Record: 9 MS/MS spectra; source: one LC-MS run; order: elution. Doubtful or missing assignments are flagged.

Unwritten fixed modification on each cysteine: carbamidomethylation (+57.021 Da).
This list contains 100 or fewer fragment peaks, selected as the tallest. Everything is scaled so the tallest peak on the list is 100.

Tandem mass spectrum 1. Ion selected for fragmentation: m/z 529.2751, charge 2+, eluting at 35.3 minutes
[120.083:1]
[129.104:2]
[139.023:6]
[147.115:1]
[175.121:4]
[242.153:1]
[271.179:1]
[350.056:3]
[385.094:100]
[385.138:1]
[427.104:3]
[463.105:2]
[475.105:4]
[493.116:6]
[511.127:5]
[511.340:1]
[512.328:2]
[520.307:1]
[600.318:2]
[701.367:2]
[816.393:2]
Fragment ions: {"y1": 175.121, "b3": 242.153, "y6": 600.318, "y7": 701.367, "y8": 816.393}
Call: GALDTAGVTD[-18.0106]R
Assignment confidence: 20%
Competing matches: GALDTAGVT[-18.0106]DR 15%
The fragments leave the site open.

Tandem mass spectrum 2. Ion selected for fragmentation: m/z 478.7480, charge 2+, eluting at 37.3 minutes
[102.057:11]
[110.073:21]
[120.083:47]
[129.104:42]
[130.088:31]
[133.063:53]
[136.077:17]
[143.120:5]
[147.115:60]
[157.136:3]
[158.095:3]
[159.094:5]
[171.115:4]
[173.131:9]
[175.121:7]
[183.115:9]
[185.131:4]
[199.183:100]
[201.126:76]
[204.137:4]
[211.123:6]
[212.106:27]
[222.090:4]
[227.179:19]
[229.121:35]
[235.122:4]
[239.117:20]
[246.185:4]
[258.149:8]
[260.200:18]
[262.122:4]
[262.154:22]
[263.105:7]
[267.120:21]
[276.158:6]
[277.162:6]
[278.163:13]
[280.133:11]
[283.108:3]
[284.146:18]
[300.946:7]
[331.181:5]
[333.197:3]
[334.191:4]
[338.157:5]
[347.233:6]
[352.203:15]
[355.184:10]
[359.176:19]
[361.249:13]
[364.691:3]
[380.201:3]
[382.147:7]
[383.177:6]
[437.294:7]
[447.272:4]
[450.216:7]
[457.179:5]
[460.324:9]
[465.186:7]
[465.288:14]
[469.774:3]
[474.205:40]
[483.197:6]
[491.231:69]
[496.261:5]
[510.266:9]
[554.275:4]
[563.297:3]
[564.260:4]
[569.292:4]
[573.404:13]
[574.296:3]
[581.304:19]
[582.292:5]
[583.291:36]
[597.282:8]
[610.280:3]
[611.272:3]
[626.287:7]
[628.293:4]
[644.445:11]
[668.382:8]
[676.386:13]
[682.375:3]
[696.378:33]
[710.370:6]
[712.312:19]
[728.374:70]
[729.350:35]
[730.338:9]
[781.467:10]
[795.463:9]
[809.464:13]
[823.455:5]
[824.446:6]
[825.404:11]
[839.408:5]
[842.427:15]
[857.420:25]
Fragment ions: {"immonium E": 102.057, "immonium F": 120.083, "y1-18": 129.104, "y1-17": 130.088, "y1": 147.115, "a2": 201.126, "b2": 229.121, "y2": 246.185, "y3": 347.233, "y6^2": 364.691, "int FAM[+31.9898]": 382.147, "int FAM[+31.9898]T": 483.197, "y4": 510.266, "y5-18": 563.297, "y5": 581.304, "y6-18": 710.370, "y6": 728.374, "y7-18": 839.408, "y7": 857.420}
Call: VEFAM[+31.9898]TVK
Assignment confidence: 90%
Precursor error: +13.6 ppm
Backbone bonds with an ion: 7 of 7

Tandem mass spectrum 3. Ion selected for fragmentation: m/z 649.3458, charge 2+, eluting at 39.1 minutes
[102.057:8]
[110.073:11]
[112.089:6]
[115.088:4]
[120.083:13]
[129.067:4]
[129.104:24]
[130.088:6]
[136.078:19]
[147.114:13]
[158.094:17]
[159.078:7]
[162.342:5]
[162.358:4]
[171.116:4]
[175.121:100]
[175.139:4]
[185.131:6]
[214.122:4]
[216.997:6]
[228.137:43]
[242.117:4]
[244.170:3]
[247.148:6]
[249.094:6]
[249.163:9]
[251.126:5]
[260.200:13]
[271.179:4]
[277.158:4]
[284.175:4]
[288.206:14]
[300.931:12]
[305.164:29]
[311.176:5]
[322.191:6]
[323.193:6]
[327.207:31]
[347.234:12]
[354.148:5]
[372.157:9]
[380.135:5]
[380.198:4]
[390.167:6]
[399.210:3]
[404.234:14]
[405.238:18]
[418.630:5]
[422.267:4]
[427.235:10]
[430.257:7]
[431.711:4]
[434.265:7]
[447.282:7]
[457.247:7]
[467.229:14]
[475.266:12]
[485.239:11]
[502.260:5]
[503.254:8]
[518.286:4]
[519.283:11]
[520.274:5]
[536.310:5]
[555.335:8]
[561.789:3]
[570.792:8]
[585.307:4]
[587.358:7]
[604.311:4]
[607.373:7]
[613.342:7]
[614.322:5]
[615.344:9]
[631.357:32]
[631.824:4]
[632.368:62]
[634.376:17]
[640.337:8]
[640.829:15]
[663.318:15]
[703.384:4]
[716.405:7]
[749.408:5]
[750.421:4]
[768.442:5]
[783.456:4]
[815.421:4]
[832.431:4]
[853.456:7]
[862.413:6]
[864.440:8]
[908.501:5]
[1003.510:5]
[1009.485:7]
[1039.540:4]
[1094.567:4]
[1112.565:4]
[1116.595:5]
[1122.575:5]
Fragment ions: {"immonium R-17": 112.089, "immonium F": 120.083, "immonium Y": 136.078, "y1-17": 158.094, "y1": 175.121, "a2": 249.163, "y2-17": 271.179, "b2": 277.158, "y2": 288.206, "b7^2": 431.711, "y8-17^2": 502.260, "b9^2": 561.789, "y5": 634.376, "precursor-17^2": 640.337, "b5": 663.318, "y6": 749.408, "b7": 862.413, "y7": 864.440, "y8-17": 1003.510, "b8": 1009.485, "y9-17": 1116.595, "b9": 1122.575}
Call: YLRDDAQFIR selected as M+1
Assignment confidence: 99%
Backbone bonds with an ion: 7 of 9

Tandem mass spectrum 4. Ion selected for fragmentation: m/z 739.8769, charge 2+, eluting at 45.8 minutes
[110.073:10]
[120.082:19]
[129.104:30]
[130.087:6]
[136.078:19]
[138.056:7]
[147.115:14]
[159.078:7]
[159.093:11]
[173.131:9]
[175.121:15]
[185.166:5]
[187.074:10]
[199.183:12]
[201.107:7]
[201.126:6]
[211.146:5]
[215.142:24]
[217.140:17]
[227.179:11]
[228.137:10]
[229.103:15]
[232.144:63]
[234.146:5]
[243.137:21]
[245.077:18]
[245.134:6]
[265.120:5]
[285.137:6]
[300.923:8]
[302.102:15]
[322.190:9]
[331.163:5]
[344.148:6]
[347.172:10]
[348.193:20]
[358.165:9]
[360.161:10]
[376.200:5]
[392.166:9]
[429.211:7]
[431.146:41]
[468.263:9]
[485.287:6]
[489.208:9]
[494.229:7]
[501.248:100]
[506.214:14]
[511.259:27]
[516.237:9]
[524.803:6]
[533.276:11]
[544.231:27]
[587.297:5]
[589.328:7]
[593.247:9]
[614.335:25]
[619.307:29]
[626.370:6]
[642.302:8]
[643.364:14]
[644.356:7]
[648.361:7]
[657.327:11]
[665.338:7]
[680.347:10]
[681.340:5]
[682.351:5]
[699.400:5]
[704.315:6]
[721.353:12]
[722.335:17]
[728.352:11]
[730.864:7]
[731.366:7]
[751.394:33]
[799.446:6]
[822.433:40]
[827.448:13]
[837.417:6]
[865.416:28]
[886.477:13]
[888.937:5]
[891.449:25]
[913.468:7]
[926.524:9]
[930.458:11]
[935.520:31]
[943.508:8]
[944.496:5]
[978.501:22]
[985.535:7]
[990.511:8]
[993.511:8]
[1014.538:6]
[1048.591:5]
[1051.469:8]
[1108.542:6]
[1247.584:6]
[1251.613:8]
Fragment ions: {"immonium H": 110.073, "a2": 159.078, "y1": 175.121, "b2": 187.074, "int II-28": 199.183, "int IP": 211.146, "int EI-28": 215.142, "int II": 227.179, "y2": 232.144, "int EI": 243.137, "b3": 302.102, "int IAH": 322.190, "y3": 347.172, "int DEI": 358.165, "y7^2": 376.200, "b4": 431.146, "y9^2": 468.263, "y5": 501.248, "a5": 516.237, "y10^2": 524.803, "b5": 544.231, "y11^2": 589.328, "y6": 614.335, "b7": 728.352, "precursor-18^2": 730.864, "precursor-17^2": 731.366, "y7": 751.394, "y8": 822.433, "a8": 837.417, "b8": 865.416, "y9": 935.520, "b9": 978.501}
Call: DADEIIAHIPGN[+0.9840]GR
Assignment confidence: 99%
Precursor error: +15.6 ppm
Backbone bonds with an ion: 11 of 13

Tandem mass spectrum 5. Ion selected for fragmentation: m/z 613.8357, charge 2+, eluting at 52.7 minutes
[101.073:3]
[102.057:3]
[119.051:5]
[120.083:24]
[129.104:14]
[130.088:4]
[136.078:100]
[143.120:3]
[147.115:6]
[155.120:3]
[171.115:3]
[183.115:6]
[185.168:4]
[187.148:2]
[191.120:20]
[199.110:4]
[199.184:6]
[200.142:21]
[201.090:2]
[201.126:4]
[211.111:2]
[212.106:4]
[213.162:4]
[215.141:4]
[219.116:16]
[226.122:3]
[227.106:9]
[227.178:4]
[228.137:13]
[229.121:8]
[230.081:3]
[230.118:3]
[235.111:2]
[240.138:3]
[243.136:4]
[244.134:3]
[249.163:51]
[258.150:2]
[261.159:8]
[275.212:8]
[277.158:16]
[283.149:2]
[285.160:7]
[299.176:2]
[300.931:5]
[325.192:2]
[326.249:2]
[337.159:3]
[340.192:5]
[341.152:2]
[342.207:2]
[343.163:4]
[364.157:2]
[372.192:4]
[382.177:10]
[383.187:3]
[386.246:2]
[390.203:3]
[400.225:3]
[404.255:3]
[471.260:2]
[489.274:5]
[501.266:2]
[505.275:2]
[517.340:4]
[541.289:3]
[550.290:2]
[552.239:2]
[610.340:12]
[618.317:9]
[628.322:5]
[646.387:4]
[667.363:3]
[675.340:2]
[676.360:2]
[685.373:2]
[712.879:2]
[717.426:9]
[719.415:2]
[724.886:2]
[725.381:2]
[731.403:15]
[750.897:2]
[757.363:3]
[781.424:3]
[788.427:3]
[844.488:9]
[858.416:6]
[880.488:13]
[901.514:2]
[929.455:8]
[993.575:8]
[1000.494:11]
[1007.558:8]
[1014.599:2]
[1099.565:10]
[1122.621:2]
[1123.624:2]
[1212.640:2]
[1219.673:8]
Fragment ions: {"immonium E": 102.057, "immonium F": 120.083, "y1-18": 129.104, "y1-17": 130.088, "immonium Y": 136.078, "y1": 147.115, "a2": 191.120, "b2": 219.116, "y2-17": 244.134, "y2": 261.159, "int IEV": 342.207, "int VEN": 343.163, "y3-18": 372.192, "y3": 390.203, "y4-18": 471.260, "y4": 489.274, "y5": 618.317, "y6": 731.403, "y7": 844.488, "y8": 1007.558}
Call: AFYLIEVENK selected as M+1
Assignment confidence: 99%
Backbone bonds with an ion: 8 of 9

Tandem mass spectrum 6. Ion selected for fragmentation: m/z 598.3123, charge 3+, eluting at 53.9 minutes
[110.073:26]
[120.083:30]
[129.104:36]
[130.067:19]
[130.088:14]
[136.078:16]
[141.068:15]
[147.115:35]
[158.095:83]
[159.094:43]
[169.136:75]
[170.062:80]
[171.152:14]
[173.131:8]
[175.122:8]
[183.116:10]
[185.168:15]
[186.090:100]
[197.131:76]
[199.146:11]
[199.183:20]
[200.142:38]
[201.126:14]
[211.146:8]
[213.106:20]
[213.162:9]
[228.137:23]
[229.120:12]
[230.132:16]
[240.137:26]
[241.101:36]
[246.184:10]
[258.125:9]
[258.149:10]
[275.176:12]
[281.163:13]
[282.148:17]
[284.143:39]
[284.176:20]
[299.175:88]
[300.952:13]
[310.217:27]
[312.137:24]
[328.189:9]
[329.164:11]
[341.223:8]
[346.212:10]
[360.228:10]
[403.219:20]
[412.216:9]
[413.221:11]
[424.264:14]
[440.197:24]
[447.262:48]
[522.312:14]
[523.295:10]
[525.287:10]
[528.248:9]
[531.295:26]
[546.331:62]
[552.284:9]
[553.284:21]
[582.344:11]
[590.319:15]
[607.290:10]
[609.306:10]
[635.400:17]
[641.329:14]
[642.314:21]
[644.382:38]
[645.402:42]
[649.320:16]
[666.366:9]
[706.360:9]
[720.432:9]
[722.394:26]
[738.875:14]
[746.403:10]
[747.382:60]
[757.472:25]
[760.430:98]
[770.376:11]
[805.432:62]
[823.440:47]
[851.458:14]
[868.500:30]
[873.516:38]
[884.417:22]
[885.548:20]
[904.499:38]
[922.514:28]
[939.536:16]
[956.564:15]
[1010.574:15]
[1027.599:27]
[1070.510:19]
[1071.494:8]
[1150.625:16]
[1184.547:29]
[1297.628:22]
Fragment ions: {"immonium H": 110.073, "y1-18": 129.104, "y1-17": 130.088, "y1": 147.115, "a2": 158.095, "immonium W": 159.094, "b2": 186.090, "b3-18": 281.163, "b3-17": 282.148, "y2": 284.176, "b3": 299.175, "int IPV": 310.217, "y3": 413.221, "y4": 528.248, "y5": 641.329, "y10^2": 649.320, "y12-17^2": 738.875, "y12^2": 747.382, "y6": 770.376, "y7": 884.417, "y8": 1070.510, "y9": 1184.547, "y10": 1297.628}
Call: NAIPVLNWNELDEHK selected as M+1
Assignment confidence: 99%
Backbone bonds with an ion: 12 of 14

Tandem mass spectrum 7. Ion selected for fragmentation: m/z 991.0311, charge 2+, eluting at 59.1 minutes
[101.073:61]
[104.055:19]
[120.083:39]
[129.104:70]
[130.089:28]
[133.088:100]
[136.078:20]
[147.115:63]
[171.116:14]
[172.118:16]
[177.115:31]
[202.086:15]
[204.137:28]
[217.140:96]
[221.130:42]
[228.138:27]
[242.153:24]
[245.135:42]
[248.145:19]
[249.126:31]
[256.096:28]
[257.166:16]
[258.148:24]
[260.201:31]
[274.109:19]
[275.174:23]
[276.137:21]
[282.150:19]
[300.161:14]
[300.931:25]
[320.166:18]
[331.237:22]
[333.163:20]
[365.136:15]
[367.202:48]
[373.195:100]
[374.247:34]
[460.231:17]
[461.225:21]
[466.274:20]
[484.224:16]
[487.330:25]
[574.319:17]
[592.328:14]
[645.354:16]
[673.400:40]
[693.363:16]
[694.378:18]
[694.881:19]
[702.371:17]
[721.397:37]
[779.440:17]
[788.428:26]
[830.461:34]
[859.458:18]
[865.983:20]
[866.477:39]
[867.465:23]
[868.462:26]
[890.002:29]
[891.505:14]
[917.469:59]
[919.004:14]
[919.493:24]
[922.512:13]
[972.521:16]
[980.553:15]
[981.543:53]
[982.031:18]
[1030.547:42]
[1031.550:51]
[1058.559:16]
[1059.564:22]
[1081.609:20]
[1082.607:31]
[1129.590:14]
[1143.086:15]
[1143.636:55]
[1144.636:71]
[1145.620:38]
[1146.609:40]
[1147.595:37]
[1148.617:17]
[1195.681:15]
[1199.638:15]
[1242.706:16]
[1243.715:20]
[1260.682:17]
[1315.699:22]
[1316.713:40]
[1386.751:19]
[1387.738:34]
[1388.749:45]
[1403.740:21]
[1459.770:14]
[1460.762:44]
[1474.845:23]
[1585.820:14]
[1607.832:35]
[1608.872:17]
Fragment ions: {"immonium Q": 101.073, "immonium M": 104.055, "immonium F": 120.083, "y1-18": 129.104, "y1-17": 130.089, "y1": 147.115, "a2": 217.140, "b2": 245.135, "y2-18": 257.166, "y2-17": 258.148, "y2": 275.174, "int GEI-18": 282.150, "int GEI": 300.161, "int QFG": 333.163, "b3": 373.195, "y3": 374.247, "y4": 487.330, "y6": 673.400, "y12-17^2": 693.363, "y7": 788.428, "y8": 917.469, "y9": 1030.547, "y9 iso1": 1031.550, "y10": 1143.636, "y10 iso1": 1144.636, "y11": 1242.706, "y11 iso1": 1243.715, "y13": 1459.770, "y13 iso1": 1460.762}
Call: MIQFGCVLIEDGEIVQK selected as M+2
Assignment confidence: 90%
Backbone bonds with an ion: 13 of 16

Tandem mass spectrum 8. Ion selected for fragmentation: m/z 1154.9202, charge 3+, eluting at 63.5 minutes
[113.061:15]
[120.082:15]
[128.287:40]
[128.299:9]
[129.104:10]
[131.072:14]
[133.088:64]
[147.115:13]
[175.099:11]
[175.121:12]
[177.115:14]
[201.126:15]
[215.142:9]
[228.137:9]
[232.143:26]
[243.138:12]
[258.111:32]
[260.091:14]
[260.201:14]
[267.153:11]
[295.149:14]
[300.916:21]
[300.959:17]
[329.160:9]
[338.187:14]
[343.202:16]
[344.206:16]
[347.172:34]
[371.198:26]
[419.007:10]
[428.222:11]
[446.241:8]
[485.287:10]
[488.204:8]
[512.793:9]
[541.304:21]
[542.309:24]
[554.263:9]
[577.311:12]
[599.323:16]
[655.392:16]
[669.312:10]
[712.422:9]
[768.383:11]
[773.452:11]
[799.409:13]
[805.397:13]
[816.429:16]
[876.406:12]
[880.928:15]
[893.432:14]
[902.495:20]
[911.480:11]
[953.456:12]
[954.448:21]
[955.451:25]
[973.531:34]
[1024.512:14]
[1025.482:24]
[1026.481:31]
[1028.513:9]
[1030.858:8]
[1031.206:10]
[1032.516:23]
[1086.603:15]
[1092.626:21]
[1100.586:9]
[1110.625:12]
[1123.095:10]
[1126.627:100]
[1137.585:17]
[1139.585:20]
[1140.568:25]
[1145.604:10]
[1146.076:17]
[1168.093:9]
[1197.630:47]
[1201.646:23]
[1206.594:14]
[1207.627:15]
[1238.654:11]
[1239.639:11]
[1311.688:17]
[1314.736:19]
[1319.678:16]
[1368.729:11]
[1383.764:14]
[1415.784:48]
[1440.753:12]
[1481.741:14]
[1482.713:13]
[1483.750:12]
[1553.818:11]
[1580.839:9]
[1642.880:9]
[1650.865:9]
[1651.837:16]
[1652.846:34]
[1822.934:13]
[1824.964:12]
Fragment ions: {"y1": 175.121, "y2": 232.143, "y3-18": 329.160, "y3": 347.172, "y4": 446.241, "y11^2": 599.323, "b14^2": 768.383, "y7-17": 799.409, "y7": 816.429, "y10": 1100.586, "y11": 1197.630, "b11": 1206.594, "y12": 1311.688, "b12": 1319.678, "y14": 1553.818, "y17-18": 1822.934}
Call: GSASYNRVEELLSESSSIIENPNAVQELVN[+0.9840]GR
Assignment confidence: 90%
Precursor error: +13.8 ppm
Backbone bonds with an ion: 12 of 31

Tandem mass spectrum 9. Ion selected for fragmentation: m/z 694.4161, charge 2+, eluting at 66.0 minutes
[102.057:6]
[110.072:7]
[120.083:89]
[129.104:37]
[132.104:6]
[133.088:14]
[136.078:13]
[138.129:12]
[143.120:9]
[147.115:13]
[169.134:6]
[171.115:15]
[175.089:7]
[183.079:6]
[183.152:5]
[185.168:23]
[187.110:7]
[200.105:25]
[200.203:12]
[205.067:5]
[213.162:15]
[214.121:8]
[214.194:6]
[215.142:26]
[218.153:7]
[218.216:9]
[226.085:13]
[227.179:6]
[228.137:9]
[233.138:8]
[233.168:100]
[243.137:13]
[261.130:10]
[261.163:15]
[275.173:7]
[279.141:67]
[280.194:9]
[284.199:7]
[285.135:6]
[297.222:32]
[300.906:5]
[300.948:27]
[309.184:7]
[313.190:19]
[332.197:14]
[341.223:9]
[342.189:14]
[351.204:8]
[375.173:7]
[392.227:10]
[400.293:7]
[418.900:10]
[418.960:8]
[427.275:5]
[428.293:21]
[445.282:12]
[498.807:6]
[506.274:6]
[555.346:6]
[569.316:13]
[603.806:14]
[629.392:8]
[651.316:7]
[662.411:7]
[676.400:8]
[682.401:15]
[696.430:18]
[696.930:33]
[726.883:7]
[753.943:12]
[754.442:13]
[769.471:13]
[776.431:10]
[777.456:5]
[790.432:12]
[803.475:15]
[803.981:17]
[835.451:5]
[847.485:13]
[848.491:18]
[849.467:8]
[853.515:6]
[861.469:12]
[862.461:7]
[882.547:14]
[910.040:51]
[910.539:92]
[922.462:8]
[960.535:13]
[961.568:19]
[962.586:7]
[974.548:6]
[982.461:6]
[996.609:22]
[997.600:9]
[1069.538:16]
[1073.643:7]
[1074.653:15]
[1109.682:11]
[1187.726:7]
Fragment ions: {"y1": 132.104, "a2": 214.194, "y2-64": 215.142, "y2-18": 261.130, "y2": 279.141, "y3": 392.227, "b4": 428.293, "b9^2": 498.807, "y4": 506.274, "b10^2": 555.346, "precursor-64^2": 662.411, "b7": 769.471, "b8": 882.547, "y8": 960.535, "b9": 996.609, "b10": 1109.682}
Call: KISVPMLLNIM[+15.9949]L
Assignment confidence: 75%

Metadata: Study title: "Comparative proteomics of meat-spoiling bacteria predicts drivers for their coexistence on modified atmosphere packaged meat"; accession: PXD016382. Sample conditions: material: bacterial cells; medium: meat simulation medium; time: exponential growth phase. Enzymatic digestion was performed using trypsin. These are HCD spectra acquired on Q Exactive HF-X.